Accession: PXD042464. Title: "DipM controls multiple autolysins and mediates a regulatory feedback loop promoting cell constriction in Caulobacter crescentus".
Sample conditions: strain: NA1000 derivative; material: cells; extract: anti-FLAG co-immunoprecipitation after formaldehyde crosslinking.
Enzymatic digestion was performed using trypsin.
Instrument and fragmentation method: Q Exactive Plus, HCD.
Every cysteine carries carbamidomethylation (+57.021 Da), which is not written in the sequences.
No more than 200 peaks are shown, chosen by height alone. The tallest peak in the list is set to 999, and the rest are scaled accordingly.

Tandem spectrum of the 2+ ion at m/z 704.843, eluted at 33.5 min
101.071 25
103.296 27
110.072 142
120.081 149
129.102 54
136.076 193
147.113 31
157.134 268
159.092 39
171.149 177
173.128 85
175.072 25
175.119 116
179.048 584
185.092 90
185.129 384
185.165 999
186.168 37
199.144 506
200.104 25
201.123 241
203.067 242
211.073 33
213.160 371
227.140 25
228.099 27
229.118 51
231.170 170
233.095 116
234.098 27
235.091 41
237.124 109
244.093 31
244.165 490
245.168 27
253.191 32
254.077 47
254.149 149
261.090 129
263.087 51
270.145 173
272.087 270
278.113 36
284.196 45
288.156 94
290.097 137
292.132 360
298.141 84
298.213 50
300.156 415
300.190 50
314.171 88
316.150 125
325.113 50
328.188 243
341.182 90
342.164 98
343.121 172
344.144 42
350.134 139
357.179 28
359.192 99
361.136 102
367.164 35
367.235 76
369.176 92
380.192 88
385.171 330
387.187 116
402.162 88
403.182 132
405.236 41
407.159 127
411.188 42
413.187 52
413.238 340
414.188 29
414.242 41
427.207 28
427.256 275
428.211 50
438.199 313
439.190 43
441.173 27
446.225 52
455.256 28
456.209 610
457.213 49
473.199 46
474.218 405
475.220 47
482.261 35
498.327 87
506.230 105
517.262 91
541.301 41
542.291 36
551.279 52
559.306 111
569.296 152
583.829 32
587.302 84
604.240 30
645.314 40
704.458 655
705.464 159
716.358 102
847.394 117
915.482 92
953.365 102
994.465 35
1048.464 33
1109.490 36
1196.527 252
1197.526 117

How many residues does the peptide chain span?
Its length is 13 residues.

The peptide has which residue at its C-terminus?
Lysine (K)

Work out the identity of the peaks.
147.113 = y1 +K; 244.165 = y2 +P; 359.192 = y3 +D; 517.262 = y5 +TG; 645.314 = y6 +Q; 716.358 = y7 +A; 847.394 = y8 +M; 994.465 = y9 +F; 1109.490 = y10 +D; 1196.527 = y11 +S; 213.160 = b2 +VI; 300.190 = b3 +S; 129.102 = y1-H2O; 227.140 = y2-NH3; 341.182 = y3-H2O; 342.164 = y3-NH3; 185.165 = a2; 298.141 = int(ISD-H2O); 316.150 = int(ISD); 350.134 = int(SDF); 402.162 = int(QTGD); 101.071 = imm. Q; 120.081 = imm. F; 186.168 = a2 iso1; 245.168 = y2 iso1; 1197.526 = y11 iso1

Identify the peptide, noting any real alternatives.
VISDFMAQTGDPK
Reliability: 99%

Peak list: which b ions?
b2 and b3.